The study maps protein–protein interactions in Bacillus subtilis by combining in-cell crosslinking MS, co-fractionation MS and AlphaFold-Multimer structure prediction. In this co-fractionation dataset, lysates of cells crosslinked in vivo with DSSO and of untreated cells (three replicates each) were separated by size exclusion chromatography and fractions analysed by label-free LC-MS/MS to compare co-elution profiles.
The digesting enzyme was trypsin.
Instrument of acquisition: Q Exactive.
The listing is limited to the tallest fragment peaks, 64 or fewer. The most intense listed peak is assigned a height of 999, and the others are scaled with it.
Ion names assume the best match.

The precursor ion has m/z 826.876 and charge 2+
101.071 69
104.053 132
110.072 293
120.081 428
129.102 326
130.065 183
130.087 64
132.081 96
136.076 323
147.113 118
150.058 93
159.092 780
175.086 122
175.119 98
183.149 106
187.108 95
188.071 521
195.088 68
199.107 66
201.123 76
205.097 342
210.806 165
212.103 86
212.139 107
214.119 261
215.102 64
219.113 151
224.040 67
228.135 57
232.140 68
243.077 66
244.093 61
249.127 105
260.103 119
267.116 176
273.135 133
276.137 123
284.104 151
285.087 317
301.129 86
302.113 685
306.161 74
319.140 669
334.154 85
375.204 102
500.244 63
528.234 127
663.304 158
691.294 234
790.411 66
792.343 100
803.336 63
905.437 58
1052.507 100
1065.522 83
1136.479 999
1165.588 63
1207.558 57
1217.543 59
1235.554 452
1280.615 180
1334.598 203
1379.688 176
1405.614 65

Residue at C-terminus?
Tryptophan (W).

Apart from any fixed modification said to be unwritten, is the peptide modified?
No, none.

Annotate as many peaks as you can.
1136.479 b9; 159.092 W immonium; 302.113 y2-NH3; 319.140 y2; 1235.554 b10; 120.081 F immonium; 205.097 y1; 136.076 Y immonium; 110.072 H immonium; 214.119 int. VN; 691.294 b5; 1334.598 b11; 663.304 a5; 528.234 b4; 792.343 b6; 187.108 int. DV-CO; 301.129 y2-H2O; 334.154 b2; 306.161 a2; 101.071 Q immonium; 195.088 int. GH; 215.102 int. DV; 500.244 y4-NH3; 244.093 int. QD; 1217.543 b10-H2O; 1207.558 a10

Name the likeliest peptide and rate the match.
FWGHYTTQDVVNW
How sure: high, 99%
Also possible: none found

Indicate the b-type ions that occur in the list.
b2, b4, b5, b6, b9, b10 and b11.

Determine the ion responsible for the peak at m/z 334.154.
The ion b2 gives the peak at m/z 334.154; it corresponds to the first 2 residues (FW), charge 1+.

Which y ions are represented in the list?
y1 and y2.

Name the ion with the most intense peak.
The ion b9 accounts for m/z 1136.479: the first 9 residues (FWGHYTTQD), charge 1+.